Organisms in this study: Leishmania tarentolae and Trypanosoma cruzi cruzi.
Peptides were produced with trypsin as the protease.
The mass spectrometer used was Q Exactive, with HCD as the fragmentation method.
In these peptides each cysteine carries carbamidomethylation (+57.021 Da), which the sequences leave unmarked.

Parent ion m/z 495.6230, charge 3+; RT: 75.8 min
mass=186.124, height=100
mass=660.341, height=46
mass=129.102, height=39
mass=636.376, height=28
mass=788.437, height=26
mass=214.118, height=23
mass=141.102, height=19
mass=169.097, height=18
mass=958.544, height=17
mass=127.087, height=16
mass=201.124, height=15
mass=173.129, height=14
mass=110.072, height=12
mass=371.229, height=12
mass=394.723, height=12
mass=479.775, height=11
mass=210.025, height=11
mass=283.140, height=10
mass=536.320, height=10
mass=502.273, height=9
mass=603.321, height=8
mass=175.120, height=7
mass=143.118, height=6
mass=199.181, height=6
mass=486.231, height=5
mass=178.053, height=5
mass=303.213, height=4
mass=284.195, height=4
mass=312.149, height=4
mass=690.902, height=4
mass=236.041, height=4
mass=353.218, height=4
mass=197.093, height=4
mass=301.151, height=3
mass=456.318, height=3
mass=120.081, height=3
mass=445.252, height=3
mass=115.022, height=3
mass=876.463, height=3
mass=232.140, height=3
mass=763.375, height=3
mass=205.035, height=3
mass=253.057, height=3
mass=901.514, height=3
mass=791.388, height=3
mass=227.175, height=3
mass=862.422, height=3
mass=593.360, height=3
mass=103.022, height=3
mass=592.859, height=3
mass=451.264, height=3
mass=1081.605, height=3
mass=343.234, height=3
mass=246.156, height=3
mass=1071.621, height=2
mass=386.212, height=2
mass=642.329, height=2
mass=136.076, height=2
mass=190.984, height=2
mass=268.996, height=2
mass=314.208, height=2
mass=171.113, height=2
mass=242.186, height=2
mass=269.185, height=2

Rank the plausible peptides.
NVSLIGIKGTGGGVGR
ID confidence: 99%
Other contenders: none

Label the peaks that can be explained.
y1 at 175.120 | y2 at 232.140 | y5 at 445.252 | y6 at 502.273 | y7 at 603.321 | y8 at 660.341 | y9 at 788.437 | y9^2 at 394.723 | y10 at 901.514 | y10^2 at 451.264 | y11 at 958.544 | y11^2 at 479.775 | y12 at 1071.621 | y12^2 at 536.320 | y13^2 at 592.859 | y14^2 at 636.376 | b2 at 214.118 | b3 at 301.151 | y8-H2O at 642.329 | y9-NH3^2 at 386.212 | b2-NH3 at 197.093 | b3-H2O at 283.140 | a2 at 186.124 | internal IG-CO at 143.118 | internal IG at 171.113 | internal SL-CO at 173.129 | internal LI-CO at 199.181 | internal SL at 201.124 | internal LI at 227.175 | internal IK at 242.186 | internal LIG at 284.195 | internal SLI at 314.208 | internal SLIG at 371.229 | y13^2+i at 593.360

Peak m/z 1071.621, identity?
At m/z 1071.621: y12, corresponding to the last 12 residues (IGIKGTGGGVGR), charge 1+.

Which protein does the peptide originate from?
Dihydrolipoamide acetyltransferase component of pyruvate dehydrogenase complex (LtaPh_3627200, A0A640KUM4, Leishmania tarentolae), residues 162 to 177.

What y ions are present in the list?
y1, y2, y5, y6, y7, y8, y9, y10, y11, y12, y13 and y14.

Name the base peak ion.
At m/z 186.124: a2, corresponding to the first 2 residues (NV), charge 1+, minus CO.